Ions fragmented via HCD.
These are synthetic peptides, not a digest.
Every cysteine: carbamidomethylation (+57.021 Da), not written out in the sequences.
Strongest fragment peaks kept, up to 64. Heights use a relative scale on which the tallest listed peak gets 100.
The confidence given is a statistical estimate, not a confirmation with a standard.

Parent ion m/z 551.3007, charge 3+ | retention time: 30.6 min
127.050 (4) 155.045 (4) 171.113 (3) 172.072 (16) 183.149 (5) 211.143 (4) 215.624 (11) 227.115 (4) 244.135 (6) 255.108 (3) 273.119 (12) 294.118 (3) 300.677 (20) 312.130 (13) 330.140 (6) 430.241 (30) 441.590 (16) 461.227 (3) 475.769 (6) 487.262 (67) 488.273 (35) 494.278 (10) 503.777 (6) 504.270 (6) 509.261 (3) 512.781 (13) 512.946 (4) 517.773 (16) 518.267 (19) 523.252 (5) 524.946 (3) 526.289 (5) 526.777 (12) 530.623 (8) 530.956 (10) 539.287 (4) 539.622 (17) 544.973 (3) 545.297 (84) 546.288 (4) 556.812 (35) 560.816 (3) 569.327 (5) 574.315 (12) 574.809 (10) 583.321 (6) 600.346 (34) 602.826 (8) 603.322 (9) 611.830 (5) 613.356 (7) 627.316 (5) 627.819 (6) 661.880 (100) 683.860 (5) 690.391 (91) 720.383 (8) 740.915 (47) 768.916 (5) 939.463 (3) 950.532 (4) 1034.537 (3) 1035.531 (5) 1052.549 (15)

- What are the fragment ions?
  y(4) at 430.241, y(4)++ at 215.624, y(5) +G at 487.262, y(5)++ at 244.135, y(6) +I at 600.346, y(6)++ at 300.677, y(11)++ at 556.812, y(12)++ +L at 613.356, y(13)++ +P at 661.880, y(14)++ +G at 690.391, y(15)++ +T at 740.915, y(15)+++ at 494.278, b(2) +GN at 172.072, b(3) +T at 273.119, b(4) +G at 330.140, b(10) at 939.463, b(11) +I at 1052.549, b(11)++ at 526.777, b(12)++ +I at 583.321, b(13)++ +G at 611.830, b(2)-NH3 at 155.045, b(3)-H2O at 255.108, b(4)-H2O at 312.130, b(6)-NH3 at 523.252, b(10)-H2O++ at 461.227, b(11)-H2O at 1034.537, b(11)-NH3 at 1035.531, b(11)-H2O++ at 517.773, b(11)-NH3++ at 518.267, b(12)-H2O++ at 574.315, b(12)-NH3++ at 574.809, b(13)-H2O++ at 602.826, b(13)-NH3++ at 603.322, precursor-H2O+++ at 545.297, internal LG at 171.113, internal PL-CO at 183.149, internal PL at 211.143

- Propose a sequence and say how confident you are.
  GNTGPLGREGIIGPTGR
Match probability: 0.99
Not ruled out: nothing close